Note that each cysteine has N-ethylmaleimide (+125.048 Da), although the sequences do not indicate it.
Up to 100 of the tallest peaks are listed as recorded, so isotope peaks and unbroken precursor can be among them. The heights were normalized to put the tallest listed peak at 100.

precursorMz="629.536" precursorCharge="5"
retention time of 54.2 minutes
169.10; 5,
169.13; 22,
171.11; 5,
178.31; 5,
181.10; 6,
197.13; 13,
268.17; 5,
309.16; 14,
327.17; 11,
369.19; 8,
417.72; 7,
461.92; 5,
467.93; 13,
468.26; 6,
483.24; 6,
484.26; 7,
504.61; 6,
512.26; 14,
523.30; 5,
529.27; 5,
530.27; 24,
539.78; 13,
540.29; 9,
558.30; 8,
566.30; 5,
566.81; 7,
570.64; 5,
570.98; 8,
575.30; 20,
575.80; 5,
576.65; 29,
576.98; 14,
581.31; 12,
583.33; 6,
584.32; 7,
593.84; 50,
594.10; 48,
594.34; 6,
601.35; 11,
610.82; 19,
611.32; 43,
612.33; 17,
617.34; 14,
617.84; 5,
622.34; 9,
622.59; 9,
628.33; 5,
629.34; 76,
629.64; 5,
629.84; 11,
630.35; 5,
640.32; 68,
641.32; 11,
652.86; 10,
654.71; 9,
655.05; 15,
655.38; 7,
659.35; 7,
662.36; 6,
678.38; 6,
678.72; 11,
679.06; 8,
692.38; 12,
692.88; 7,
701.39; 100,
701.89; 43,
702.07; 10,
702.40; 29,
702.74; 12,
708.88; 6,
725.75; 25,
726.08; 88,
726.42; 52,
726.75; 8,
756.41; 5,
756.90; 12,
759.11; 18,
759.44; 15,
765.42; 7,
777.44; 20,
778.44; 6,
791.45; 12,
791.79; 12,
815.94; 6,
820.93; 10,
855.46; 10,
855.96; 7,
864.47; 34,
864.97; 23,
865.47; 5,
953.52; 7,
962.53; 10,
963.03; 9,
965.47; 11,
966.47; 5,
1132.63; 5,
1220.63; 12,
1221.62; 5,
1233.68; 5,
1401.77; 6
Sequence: SRGNGPAPPMLAAPVPTQPATSGGLRPPSPHK 99%
Modified residues: none
Monoisotopic mass: 3142.6458 Da
Intensity explained: 50%
Bonds covered: 17 of 31
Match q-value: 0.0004
Precursor neutral mass: 3142.644 Da
Stretches of unproven order: S1-A7, G23-R26, P27-K32
Fragment ions: [(701.39, "y14^2+"), (640.32, "b7"), (701.89, "y14^2+ iso1"), (864.47, "y17^2+"), (576.65, "y17^3+"), (864.97, "y17^2+ iso1"), (169.13, "int PV-CO"), (575.30, "b12^2+"), (610.82, "b13^2+"), (612.33, "a7"), (617.34, "y12^2+"), (576.98, "y17^3+ iso1"), (309.16, "int PTQ-H2O"), (197.13, "int PV"), (539.78, "b11^2+"), (467.93, "y14^3+"), (1220.63, "b13"), (692.38, "y14-H2O^2+"), (756.90, "y15-NH3^2+"), (581.31, "int PPMLAA"), (965.47, "b10"), (327.17, "int PTQ"), (641.32, "b7 iso1"), (962.53, "y19^2+"), (855.46, "y17-H2O^2+"), (652.86, "y13^2+"), (540.29, "b11^2+ iso1"), (963.03, "y19^2+ iso1"), (369.19, "b8^2+"), (558.30, "y11-NH3^2+"), (953.52, "y19-H2O^2+"), (659.35, "b14^2+"), (855.96, "y17-H2O^2+ iso1"), (417.72, "b9^2+"), (692.88, "y14-H2O^2+ iso1"), (765.42, "y15^2+"), (708.88, "b15^2+"), (662.36, "y6"), (468.26, "y14^3+ iso1"), (815.94, "y16^2+"), (483.24, "b10^2+"), (1401.77, "y14"), (1233.68, "y12"), (575.80, "b12^2+ iso1"), (169.10, "int PA"), (566.30, "b12-H2O^2+"), (617.84, "y12^2+ iso1"), (268.17, "int APV"), (1132.63, "y11"), (1221.62, "b13 iso1"), (171.11, "int GL"), (523.30, "y10^2+"), (756.41, "y15-H2O^2+"), (865.47, "y17^2+ iso2"), (966.47, "b10 iso1")]

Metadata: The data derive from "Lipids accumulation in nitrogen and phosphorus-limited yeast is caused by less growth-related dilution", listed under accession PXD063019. The study covers Yarrowia lipolytica and Rhodotorula toruloides. Sample details: strain: IFO0880; material: cells; method: label-free data-dependent acquisition, Orbitrap Fusion Lumos. Cleaved with trypsin. Fragmented by HCD.